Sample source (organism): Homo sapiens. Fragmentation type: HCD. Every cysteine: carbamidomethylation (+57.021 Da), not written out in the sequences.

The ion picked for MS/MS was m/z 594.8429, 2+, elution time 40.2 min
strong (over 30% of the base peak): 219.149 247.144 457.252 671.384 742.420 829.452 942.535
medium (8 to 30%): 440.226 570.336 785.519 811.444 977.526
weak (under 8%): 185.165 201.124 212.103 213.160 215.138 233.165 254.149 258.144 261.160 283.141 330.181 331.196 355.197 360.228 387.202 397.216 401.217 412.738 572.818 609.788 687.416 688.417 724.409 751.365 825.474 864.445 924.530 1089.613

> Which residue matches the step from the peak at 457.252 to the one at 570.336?
Spacing 113.084 -> leucine or isoleucine (L/I), residue mass 113.084.

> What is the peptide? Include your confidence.
VFLSATIPNAR
Conf.: secure

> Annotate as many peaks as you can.
| m/z | ion |
|---|---|
| 457.25 | y4 |
| 570.34 | y5 |
| 671.38 | y6 |
| 742.42 | y7 |
| 829.45 | y8 |
| 942.54 | y9 |
| 1089.61 | y10 |
| 247.14 | b2 |
| 360.23 | b3 |
| 440.23 | y4-NH3 |
| 724.41 | y7-H2O |
| 811.44 | y8-H2O |
| 924.53 | y9-H2O |
| 219.15 | a2 |
| 201.12 | int LS |
| 212.10 | int PN |
| 215.14 | int TI |
| 233.17 | int FL-CO |
| 261.16 | int FL |
| 283.14 | int PNA |

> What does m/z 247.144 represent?
At m/z 247.144: b2, corresponding to the first 2 residues (VF), charge 1+.

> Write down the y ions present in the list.
y4, y5, y6, y7, y8, y9 and y10.

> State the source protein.
Exosome RNA helicase MTR4 (MTREX, P42285), residues 280 to 290.